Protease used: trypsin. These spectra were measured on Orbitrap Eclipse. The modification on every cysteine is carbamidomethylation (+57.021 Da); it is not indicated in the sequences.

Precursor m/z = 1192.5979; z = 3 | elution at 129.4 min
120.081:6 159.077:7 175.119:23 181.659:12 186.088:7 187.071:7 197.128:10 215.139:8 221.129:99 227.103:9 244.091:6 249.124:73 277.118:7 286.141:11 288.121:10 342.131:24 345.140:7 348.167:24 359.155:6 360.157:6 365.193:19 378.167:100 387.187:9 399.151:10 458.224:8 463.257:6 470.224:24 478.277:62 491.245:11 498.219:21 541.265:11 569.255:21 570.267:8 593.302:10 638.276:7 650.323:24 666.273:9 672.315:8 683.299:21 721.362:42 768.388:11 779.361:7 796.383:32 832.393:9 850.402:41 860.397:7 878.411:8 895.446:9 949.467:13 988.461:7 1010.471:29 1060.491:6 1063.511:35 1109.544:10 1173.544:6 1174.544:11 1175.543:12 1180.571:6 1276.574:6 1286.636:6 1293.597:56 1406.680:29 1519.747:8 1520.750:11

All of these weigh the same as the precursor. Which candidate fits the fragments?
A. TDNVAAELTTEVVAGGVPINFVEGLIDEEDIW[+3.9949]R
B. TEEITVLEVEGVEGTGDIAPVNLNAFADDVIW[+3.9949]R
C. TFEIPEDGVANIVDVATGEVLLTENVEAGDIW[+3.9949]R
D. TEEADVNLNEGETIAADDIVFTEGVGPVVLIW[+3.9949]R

Option C: TFEIPEDGVANIVDVATGEVLLTENVEAGDIW[+3.9949]R. The number of matched b and y ions is 4 for A, 3 for B, 18 for C and 3 for D.

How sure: 90%
Marked peaks: 120.081 imm F | 159.077 TG internal | 175.119 y1+ | 186.088 AN internal | 187.071 GE internal | 197.128 LT-H2O internal | 215.139 LT internal | 221.129 a2+ | 227.103 PE internal | 244.091 EN internal | 249.124 b2+ | 277.118 FE internal | 286.141 DVA internal | 288.121 TGE internal | 342.131 PED internal | 345.140 TEN internal | 348.167 y2-NH3+ | 359.155 ATGE internal | 360.157 b3-H2O+ | 365.193 y2+ | 378.167 b3+ | 387.187 DVAT internal | 399.151 PEDG internal | 458.224 LTEN internal | 463.257 a4+ | 478.277 y3+ | 491.245 b4+ | 498.219 PEDGV internal | 569.255 PEDGVA internal | 593.302 y4+ | 650.323 y5+ | 721.362 y6+ | 832.393 y7-H2O+ | 850.402 y7+ | 949.467 y8+ | 988.461 b9+ | 1063.511 y9+ | 1173.544 b11+ | 1174.544 y10-H2O+ | 1175.543 y10-NH3+ | 1276.574 y11-NH3+ | 1286.636 b12+ | 1293.597 y11+ | 1406.680 y12+ | 1519.747 y13+ | 1520.750 y13+ isotope